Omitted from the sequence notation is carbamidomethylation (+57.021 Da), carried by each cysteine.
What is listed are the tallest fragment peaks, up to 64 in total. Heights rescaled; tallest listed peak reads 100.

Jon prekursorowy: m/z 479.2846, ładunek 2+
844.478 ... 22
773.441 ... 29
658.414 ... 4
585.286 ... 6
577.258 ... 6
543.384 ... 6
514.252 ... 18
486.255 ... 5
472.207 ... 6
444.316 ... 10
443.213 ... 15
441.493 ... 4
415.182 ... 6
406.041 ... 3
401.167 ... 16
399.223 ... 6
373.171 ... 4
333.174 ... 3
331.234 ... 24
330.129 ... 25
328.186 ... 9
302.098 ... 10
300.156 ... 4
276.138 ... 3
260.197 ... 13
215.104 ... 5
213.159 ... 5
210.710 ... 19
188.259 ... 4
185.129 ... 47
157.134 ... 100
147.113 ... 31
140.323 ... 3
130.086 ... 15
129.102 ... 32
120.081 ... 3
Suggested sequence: LADDVIAIK (prob. 0.99)
Modifications: none
Theoretical neutral mass: 956.5542 Da
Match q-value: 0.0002
Protein: 2-Polyprenylphenol hydroxylase (H16_A3024, Q0K7C2)
Species: Cupriavidus necator
Observed mass: 956.555 Da
Order not shown by the fragments: none
Labelled peaks: 157.134 a2, 185.129 b2, 129.102 y1-H2O, 147.113 y1, 773.441 y7, 330.129 int DDV, 331.234 y3, 844.478 y8, 514.252 b5, 401.167 int ADDV, 443.213 int DDVI, 130.086 y1-NH3, 260.197 y2, 444.316 y4, 302.098 int ADD, 328.186 int DVI, 543.384 y5, 399.223 int DVIA, 415.182 b4, 486.255 a5, 215.104 int DV, 213.159 int VI, 300.156 b3, 658.414 y6

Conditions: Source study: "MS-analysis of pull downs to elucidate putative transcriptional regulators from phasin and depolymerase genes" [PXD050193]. The sample originates from Cupriavidus necator H16. Recorded for this sample: strain: Re2058/pCB113 (derived from H16); material: promoter pull-down eluate from crude protein extract; medium: mineral salts medium with canola oil and urea; treatment: promoter DNA pull-down. The peptides come from proteins digested with trypsin. The spectra were recorded on Q Exactive HF. Fragment peaks have been charge-reduced to 1+ wherever their charge could be determined.